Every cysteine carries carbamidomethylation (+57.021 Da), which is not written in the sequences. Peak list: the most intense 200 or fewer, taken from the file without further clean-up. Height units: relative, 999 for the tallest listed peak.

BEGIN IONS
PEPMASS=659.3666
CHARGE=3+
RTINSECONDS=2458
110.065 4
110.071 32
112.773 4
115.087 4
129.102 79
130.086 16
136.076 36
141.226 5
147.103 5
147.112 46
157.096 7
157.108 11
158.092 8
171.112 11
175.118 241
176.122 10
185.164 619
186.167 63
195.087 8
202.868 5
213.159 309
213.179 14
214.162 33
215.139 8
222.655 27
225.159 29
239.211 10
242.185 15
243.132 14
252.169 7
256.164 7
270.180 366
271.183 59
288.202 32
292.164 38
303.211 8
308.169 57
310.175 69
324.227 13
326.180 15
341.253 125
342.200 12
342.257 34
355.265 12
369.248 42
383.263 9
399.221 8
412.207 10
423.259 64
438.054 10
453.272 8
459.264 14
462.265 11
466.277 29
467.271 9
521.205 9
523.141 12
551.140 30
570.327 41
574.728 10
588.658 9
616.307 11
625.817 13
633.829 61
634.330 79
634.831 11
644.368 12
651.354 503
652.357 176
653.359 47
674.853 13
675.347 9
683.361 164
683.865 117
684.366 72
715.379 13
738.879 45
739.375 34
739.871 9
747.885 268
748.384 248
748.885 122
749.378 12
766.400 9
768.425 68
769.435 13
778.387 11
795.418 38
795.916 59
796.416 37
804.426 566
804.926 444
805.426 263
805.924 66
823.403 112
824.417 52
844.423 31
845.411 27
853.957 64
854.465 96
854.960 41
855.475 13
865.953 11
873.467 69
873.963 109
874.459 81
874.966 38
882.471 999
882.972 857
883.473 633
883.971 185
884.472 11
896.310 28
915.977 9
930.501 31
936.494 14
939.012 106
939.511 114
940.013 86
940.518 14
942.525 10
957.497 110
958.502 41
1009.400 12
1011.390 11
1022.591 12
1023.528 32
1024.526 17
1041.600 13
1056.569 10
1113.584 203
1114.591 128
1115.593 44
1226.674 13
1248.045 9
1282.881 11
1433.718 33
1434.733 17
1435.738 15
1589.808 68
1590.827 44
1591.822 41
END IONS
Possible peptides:
1. VLGVLEVSRSIGDGQYKR (99%)
Modified residues: none
Error: -3.6 ppm
Matched intensity: 83%
Bond coverage: 13 of 17
From protein: Integrin-linked kinase-associated serine/threonine phosphatase 2C (ILKAP, Q9H0C8)
Residues: 283-300
Taxon: Homo sapiens
Peaks accounted for: 175.12 (y(1)), 303.21 (y(2)), 466.28 (y(3)), 651.35 (y(5)), 326.18 (y(5)^2), 823.40 (y(7)), 412.21 (y(7)^2), 936.49 (y(8)), 633.83 (y(11)^2), 683.36 (y(12)^2), 747.89 (y(13)^2), 804.43 (y(14)^2), 853.96 (y(15)^2), 882.47 (y(16)^2), 939.01 (y(17)^2), 213.16 (b(2)), 270.18 (b(3)), 369.25 (b(4)), 157.11 (y(1)-H2O), 158.09 (y(1)-NH3), 634.33 (y(5)-NH3), 674.85 (y(12)-NH3^2), 738.88 (y(13)-H2O^2), 795.42 (y(14)-H2O^2), 795.92 (y(14)-NH3^2), 873.47 (y(16)-H2O^2), 873.96 (y(16)-NH3^2), 930.50 (y(17)-NH3^2), 252.17 (b(3)-H2O), 1022.59 (b(10)-H2O), 185.16 (a(2)), 242.19 (a(3)), 341.25 (a(4)), 129.10 (int(GV-CO)), 157.10 (int(GV)), 171.11 (int(LG)), 215.14 (int(LE-CO)), 243.13 (int(LE)), 292.16 (int(YK)), 342.20 (int(VLE)), 383.26 (int(LGVL)), 399.22 (int(GVLE)), 136.08 (Imm-Y), 176.12 (y(1) M+1), 186.17 (a(2) M+1), 214.16 (b(2) M+1), 271.18 (b(3) M+1), 342.26 (a(4) M+1), 652.36 (y(5) M+1), 653.36 (y(5) M+2), 683.87 (y(12)^2 M+1), 684.37 (y(12)^2 M+2), 739.38 (y(13)-H2O^2 M+1), 739.87 (y(13)-H2O^2 M+2), 748.38 (y(13)^2 M+1), 748.89 (y(13)^2 M+2), 796.42 (y(14)-NH3^2 M+1), 804.93 (y(14)^2 M+1), 805.43 (y(14)^2 M+2), 805.92 (y(14)^2 M+3), 854.47 (y(15)^2 M+1), 854.96 (y(15)^2 M+2), 874.46 (y(16)-NH3^2 M+1), 874.97 (y(16)-NH3^2 M+2), 882.97 (y(16)^2 M+1), 883.47 (y(16)^2 M+2), 883.97 (y(16)^2 M+3), 939.51 (y(17)^2 M+1), 940.01 (y(17)^2 M+2), 940.52 (y(17)^2 M+3)

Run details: The sample derives from Homo sapiens. The protein sample was treated with trypsin for digestion. Ions fragmented via HCD.